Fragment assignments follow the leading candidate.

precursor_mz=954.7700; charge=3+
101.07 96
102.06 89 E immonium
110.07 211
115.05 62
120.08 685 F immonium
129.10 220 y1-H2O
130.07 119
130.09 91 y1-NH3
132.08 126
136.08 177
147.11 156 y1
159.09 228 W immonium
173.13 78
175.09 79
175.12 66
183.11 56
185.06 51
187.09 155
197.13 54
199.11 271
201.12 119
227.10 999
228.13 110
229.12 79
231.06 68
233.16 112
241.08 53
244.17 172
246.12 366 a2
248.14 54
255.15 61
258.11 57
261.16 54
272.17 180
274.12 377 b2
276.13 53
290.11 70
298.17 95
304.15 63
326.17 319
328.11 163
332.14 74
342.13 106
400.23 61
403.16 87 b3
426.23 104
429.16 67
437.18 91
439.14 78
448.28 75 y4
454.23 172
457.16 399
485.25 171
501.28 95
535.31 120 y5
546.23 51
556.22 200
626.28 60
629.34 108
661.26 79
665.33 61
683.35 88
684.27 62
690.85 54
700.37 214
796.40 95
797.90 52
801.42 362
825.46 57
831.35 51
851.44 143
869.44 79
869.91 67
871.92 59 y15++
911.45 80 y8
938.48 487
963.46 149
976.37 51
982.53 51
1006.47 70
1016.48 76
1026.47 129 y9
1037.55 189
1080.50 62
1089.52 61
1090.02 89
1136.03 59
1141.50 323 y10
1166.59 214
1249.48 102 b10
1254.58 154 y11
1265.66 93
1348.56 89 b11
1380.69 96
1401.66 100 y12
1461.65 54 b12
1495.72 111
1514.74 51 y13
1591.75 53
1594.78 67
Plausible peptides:
  SWEEEEDSKEVLFLDDDNFSSTLK: 99%
Calculated monoisotopic mass: 2861.2767 Da; Matched intensity: 27%; Bonds covered: 13 of 23; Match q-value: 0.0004; Neutral mass: 2861.288 Da; Order not fixed by the main ion series: S1-W2, E4-K9, D17-F19, S21-L23

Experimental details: Organism: Drosophila melanogaster. The sample was digested using trypsin. Fragmentation: HCD; instrument: Q Exactive.